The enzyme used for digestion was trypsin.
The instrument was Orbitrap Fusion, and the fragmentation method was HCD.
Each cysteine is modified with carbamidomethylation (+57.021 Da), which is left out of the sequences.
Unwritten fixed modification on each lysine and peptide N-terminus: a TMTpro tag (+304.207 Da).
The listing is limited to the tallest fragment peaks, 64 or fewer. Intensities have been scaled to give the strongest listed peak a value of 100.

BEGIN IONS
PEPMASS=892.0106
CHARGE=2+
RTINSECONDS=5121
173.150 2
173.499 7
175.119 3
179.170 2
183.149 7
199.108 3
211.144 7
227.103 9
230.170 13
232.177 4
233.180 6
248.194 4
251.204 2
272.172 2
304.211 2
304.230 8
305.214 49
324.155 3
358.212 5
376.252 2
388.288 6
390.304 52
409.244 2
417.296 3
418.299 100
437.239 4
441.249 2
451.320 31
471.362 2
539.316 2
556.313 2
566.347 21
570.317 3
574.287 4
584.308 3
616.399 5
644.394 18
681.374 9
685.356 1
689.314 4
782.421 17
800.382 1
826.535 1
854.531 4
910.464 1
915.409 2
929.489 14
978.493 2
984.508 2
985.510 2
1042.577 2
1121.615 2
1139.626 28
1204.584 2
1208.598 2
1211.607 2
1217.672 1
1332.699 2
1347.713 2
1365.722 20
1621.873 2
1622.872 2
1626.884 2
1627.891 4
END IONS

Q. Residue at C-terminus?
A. K, lysine.

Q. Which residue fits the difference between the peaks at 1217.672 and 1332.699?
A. Spacing 115.027 -> aspartate (D), residue mass 115.027.

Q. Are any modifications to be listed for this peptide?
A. No, nothing to report.

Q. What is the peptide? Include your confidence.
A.
1. LPEPLFTDDK | 99%

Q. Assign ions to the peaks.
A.
- 183.15: int. PL-CO
- 199.11: int. PE-CO
- 211.14: int. PL
- 227.10: int. PE
- 305.21: whole tag
- 324.16: int. PEP
- 358.21: int. PLF
- 390.30: a1+
- 418.30: b1+
- 437.24: int. PEPL
- 451.32: y1+
- 566.35: y2+
- 570.32: y7++
- 574.29: int. PLFTD
- 584.31: int. PEPLF
- 616.40: a3+
- 644.39: b3+
- 681.37: y3+
- 685.36: int. PEPLFT
- 689.31: int. PLFTDD
- 782.42: y4+
- 826.54: a5+
- 854.53: b5+
- 929.49: y5+
- 1042.58: y6+
- 1121.62: y7-H2O+
- 1139.63: y7+
- 1217.67: b8+
- 1332.70: b9+
- 1347.71: y9-H2O+
- 1365.72: y9+

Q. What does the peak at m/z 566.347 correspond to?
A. m/z 566.347 = y2+; the last 2 residues (DK), charge 1+.

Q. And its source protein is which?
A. Rho GTPase activating protein 23 (Arhgap23, F1M2D4), residues 1015 to 1024.

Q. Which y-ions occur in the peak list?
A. y1, y2, y3, y4, y5, y6, y7 and y9.